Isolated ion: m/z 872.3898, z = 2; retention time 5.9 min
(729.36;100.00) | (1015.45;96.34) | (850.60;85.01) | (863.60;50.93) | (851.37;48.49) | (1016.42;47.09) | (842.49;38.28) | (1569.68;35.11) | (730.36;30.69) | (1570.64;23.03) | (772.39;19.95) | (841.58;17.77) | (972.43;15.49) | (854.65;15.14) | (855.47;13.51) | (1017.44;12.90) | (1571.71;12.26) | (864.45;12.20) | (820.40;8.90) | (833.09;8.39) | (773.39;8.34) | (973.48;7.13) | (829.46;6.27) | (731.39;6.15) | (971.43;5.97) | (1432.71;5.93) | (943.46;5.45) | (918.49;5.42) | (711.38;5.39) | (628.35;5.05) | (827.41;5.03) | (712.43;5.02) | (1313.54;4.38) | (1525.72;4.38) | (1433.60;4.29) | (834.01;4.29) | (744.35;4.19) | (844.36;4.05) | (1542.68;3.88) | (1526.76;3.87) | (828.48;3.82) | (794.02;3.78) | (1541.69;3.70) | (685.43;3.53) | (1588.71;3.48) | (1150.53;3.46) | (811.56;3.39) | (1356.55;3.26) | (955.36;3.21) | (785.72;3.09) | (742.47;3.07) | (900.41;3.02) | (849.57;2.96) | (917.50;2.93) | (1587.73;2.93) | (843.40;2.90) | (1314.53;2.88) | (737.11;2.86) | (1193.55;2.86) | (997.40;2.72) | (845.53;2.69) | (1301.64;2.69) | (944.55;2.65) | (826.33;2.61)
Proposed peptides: {"TVAVYSEQDTGQMHR with a sodium ion in place of a proton (+21.982 Da) (unlocalised)": 0.90}
Measured neutral mass: 1742.765 Da
Marked peaks:
628.35,y5
729.36,y6 +T
844.36,y7 +D
972.43,y8 +Q
772.39,b7
900.41,b8 +Q
1015.45,b9 +D
1301.64,b12 +TGQ
1432.71,b13 +M
1569.68,b14 +H
711.38,y6-H2O
826.33,y7-H2O
827.41,y7-NH3
955.36,y8-NH3
1193.55,y10-NH3
1356.55,y11-NH3
1525.72,y13-H2O
997.40,b9-H2O
744.35,a7
1541.69,a14
863.60,p-H2O++
730.36,y6 iso1
773.39,b7 iso1
845.53,y7 iso1
973.48,y8 iso1
1016.42,b9 iso1
1433.60,b13 iso1
1526.76,y13-H2O iso1
1570.64,b14 iso1

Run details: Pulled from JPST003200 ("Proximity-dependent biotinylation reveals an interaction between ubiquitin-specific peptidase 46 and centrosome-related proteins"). The sample was prepared from Mus musculus. Sample conditions: strain: Neuro2a; material: cells; treatment: biotin; extract: streptavidin pull-down, SDS-PAGE gel slice, in-gel trypsin digest; method: nanoLC C18, LTQ-Orbitrap Velos Pro, data-dependent CID. Protease used: trypsin. MS2 resolution: low (0.5 m/z tolerance).